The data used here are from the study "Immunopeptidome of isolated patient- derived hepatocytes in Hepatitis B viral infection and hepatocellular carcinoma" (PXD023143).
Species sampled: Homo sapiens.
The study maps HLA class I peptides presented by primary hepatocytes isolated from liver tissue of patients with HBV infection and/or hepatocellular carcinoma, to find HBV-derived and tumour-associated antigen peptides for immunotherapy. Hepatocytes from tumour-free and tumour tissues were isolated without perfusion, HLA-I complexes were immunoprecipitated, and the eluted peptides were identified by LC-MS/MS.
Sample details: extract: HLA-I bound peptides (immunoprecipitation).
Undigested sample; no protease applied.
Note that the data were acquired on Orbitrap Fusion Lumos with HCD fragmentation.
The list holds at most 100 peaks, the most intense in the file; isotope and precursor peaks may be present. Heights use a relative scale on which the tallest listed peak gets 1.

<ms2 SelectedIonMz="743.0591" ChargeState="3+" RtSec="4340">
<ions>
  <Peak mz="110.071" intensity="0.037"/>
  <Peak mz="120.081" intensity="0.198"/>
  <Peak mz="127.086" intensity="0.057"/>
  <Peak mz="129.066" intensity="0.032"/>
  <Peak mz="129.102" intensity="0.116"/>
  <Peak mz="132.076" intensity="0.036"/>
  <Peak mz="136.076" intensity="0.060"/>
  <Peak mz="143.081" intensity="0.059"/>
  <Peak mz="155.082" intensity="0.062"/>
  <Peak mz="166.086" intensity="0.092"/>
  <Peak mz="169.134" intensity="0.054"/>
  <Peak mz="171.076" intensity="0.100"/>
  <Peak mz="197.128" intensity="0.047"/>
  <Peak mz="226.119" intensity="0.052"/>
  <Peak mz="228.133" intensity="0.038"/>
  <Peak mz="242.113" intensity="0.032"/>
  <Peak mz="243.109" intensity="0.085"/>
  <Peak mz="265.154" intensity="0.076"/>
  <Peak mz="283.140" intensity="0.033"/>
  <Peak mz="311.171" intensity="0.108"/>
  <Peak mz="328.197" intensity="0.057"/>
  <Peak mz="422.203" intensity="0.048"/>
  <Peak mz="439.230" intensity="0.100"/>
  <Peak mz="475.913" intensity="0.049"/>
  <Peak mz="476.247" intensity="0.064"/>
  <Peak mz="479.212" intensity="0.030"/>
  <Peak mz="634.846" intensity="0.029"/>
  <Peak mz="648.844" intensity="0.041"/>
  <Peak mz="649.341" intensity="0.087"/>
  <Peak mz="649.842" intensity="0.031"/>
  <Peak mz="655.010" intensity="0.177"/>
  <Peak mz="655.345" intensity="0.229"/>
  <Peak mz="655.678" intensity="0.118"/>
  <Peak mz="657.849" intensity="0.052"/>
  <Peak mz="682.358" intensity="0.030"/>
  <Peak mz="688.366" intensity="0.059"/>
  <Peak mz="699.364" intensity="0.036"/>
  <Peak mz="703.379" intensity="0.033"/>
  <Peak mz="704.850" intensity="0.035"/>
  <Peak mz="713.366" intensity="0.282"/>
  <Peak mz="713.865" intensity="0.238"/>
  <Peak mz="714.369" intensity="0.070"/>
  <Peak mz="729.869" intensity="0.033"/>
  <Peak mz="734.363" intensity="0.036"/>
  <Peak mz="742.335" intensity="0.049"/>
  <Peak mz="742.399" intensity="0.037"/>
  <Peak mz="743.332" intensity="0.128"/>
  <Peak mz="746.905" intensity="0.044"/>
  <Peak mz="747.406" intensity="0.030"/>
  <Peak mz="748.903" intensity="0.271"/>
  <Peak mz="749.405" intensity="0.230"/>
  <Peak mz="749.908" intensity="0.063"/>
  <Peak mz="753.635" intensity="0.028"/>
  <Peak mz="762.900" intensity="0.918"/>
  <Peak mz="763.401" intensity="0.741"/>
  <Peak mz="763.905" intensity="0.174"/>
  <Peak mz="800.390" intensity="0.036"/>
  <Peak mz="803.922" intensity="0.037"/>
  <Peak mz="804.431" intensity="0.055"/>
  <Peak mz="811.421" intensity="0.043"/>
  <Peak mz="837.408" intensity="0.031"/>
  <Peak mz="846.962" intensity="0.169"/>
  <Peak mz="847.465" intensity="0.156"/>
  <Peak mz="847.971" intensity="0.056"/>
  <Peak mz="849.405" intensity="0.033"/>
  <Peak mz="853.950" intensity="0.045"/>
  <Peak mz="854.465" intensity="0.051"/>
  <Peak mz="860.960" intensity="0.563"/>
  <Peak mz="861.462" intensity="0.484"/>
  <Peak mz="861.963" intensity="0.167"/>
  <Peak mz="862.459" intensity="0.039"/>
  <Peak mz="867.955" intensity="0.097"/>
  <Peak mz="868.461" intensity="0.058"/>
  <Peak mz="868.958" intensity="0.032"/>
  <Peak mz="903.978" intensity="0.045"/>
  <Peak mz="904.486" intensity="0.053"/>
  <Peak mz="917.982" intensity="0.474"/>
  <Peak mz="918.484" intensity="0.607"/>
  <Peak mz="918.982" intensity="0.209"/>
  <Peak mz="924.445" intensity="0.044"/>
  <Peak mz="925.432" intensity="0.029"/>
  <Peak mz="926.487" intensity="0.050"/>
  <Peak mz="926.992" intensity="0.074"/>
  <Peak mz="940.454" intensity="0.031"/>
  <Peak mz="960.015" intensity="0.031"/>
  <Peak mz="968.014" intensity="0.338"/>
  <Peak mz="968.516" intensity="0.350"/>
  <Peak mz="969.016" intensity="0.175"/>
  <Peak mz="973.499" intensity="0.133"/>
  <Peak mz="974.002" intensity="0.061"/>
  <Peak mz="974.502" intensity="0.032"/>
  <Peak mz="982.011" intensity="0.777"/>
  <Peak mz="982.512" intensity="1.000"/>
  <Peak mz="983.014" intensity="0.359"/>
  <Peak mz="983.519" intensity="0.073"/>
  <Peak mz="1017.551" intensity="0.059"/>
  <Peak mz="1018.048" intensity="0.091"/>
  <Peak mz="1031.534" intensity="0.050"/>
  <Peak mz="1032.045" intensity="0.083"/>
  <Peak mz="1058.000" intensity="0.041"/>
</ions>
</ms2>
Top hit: LDWARERLEQQVPVNQVF
P(correct): 99%
Mods: none | Molecular formula: C100H155N29O29 | Explained intensity: 63%
Annotation: 120.081 is imm. F, 166.086 is y1, 169.134 is int VP-28, 197.128 is int VP, 228.133 is int QV, 243.109 is int NQ, 265.154 is y2, 311.171 is int PVN, 439.230 is int PVNQ, 649.341 is b10^2+, 649.842 is b10^2+ iso1, 703.379 is y6, 704.850 is b11-17^2+, 713.366 is b11^2+, 713.865 is b11^2+ iso1, 714.369 is b11^2+ iso2, 762.900 is b12^2+, 763.401 is b12^2+ iso1, 763.905 is b12^2+ iso2, 811.421 is b13^2+, 860.960 is b14^2+, 861.462 is b14^2+ iso1, 861.963 is b14^2+ iso2, 862.459 is b14^2+ iso3, 917.982 is b15^2+, 918.484 is b15^2+ iso1, 918.982 is b15^2+ iso2, 973.499 is b16-17^2+, 974.002 is b16-17^2+ iso1, 974.502 is b16-17^2+ iso2, 982.011 is b16^2+, 982.512 is b16^2+ iso1, 983.014 is b16^2+ iso2, 983.519 is b16^2+ iso3